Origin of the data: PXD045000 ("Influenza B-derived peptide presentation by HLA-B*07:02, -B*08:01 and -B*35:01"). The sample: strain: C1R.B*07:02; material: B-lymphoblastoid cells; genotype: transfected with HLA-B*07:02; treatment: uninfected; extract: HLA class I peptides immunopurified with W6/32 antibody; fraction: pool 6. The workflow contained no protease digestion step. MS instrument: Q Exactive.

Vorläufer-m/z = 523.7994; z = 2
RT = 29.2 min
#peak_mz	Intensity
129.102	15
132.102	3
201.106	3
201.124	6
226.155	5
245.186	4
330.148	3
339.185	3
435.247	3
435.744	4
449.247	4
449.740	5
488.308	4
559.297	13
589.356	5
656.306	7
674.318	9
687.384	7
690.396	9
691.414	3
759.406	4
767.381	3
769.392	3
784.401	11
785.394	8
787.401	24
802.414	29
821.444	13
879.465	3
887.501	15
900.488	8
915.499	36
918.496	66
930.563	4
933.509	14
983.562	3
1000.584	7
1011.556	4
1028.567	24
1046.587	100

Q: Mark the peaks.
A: 132.102 y1; 245.186 y2; 488.308 y4; 589.356 y5; 821.444 y7; 918.496 y8; 226.155 b2; 687.384 b6; 802.414 b7; 915.499 b8; 900.488 y8-H2O; 339.185 b3-H2O; 784.401 b7-H2O; 785.394 b7-NH3; 449.247 b8-H2O++; 449.740 b8-NH3++; 887.501 a8; 1046.587 precursor; 330.148 int(PMT); 674.318 int(PMTTKD)

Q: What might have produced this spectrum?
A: KPMTTKDLL
Probability: 0.99

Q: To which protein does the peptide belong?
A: General transcription factor IIF subunit 1 (GTF2F1, P35269), residues 466 to 474.

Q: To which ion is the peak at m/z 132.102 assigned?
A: Peak at m/z 132.102, assigned y1: the last residue (L), charge 1+.

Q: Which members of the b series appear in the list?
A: b2, b6, b7 and b8.

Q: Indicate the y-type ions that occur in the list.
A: y1, y2, y4, y5, y7 and y8.